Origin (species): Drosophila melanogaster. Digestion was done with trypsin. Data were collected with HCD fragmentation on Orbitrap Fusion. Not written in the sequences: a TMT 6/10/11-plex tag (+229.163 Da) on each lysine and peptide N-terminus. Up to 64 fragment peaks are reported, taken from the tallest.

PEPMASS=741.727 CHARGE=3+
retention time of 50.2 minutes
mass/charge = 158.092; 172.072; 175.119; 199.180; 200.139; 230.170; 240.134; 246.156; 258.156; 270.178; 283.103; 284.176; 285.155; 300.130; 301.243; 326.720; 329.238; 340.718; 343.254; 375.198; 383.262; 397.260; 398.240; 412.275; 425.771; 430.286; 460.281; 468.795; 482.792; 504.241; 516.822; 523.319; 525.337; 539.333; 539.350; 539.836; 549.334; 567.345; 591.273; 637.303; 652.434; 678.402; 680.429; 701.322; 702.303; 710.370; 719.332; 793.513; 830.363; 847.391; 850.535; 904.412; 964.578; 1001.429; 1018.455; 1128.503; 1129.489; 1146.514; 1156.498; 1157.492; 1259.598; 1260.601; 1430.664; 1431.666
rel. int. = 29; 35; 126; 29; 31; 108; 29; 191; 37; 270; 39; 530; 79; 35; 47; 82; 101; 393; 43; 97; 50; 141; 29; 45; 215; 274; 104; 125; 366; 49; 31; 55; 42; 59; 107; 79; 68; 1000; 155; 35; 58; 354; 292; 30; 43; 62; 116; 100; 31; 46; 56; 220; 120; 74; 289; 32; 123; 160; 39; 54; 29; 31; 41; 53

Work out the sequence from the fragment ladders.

Precursor neutral mass is 2222.159 Da (m/z 741.727, charge state 3+).

In the y series, reading runs from the C-terminus and begins at water plus a proton (19.018):
y1 175.119: +156.101 = R
y2 246.156: +71.037 = A
y3 375.198: +129.042 = E
y4 504.241: +129.043 = E
y5 591.273: +87.032 = S
y6 719.332: +128.059 = Q
y7 847.391: +128.059 = Q
y8 904.412: +57.021 = G
y9 1018.455: +114.043 = N
y10 1146.514: +128.059 = Q
y11 1259.598: +113.084 = L/I
y13 1430.664: +171.066 = tentatively G + N, order unknown
From the last y ion to the intact peptide (MH+): 792.50 = a gap of unknown composition

Stepping through the b ions from the N-terminus, beginning from a proton (1.007):
b1 329.238: +328.231 = V with the terminal +229.16
b2 430.286: +101.048 = T
b3 567.345: +137.059 = H
b4 680.429: +113.084 = L/I
b5 793.513: +113.084 = L/I
b6 850.535: +57.022 = G
b7 964.578: +114.043 = N

Peptide: VTHLLGNIQNGQQSEEAR | calculated mass: 2222.161 Da. Note that the steps do not separate L from I.

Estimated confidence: 99%
Annotated peaks: 175.119 [y1]; 246.156 [y2]; 375.198 [y3]; 504.241 [y4]; 591.273 [y5]; 719.332 [y6]; 847.391 [y7]; 904.412 [y8]; 1018.455 [y9]; 1146.514 [y10]; 1259.598 [y11]; 1430.664 [y13]; 329.238 [b1]; 430.286 [b2]; 567.345 [b3]; 284.176 [b3^2]; 680.429 [b4]; 340.718 [b4^2]; 793.513 [b5]; 397.260 [b5^2]; 850.535 [b6]; 425.771 [b6^2]; 964.578 [b7]; 482.792 [b7^2]; 539.333 [b8^2]; 158.092 [y1-17]; 701.322 [y6-18]; 702.303 [y6-17]; 830.363 [y7-17]; 1001.429 [y9-17]; 1128.503 [y10-18]; 1129.489 [y10-17]; 412.275 [b2-18]; 549.334 [b3-18]; 301.243 [a1]; 539.350 [a3]; 652.434 [a4]; 172.072 [internal GN]; 285.155 [internal LGN]; 300.130 [internal QNG]; 398.240 [internal LLGN]; 230.170 [tag ion]; 539.836 [b8^2 M+1]; 1260.601 [y11 M+1]; 1431.666 [y13 M+1]